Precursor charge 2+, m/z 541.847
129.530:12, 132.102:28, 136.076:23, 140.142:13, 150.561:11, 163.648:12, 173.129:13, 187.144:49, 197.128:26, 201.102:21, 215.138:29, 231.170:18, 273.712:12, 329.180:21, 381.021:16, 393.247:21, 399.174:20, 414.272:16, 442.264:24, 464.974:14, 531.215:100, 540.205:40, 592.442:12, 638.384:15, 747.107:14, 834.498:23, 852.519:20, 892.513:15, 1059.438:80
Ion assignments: 132.102 (y1) | 231.170 (y2) | 215.138 (b2) | 329.180 (b3) | 442.264 (b4) | 638.384 (b6) | 852.519 (b8) | 197.128 (b2-H2O) | 834.498 (b8-H2O) | 187.144 (a2) | 414.272 (a4)
Sequences that fit:
#1 TLNIPVLTVI (0.99)
Theoretical neutral mass: 1081.6747 Da
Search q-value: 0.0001
Protein: Lysosome membrane protein 2 (SCARB2, Q14108)
Protein positions: 135-144
Organism: Homo sapiens
Precursor neutral mass: 1081.679 Da
Peptide ends: one end was not made by the enzyme
Residues the ladder does not order: T1-L2, P5-V6, L7-T8

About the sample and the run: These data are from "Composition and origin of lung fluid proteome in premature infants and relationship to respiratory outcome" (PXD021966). The sample material stems from Homo sapiens. Conditions of this sample: material: tracheal aspirate; clinical group: intubated premature infant with lung injury. The sample was digested using trypsin. Note that the data were acquired on Q Exactive with HCD fragmentation.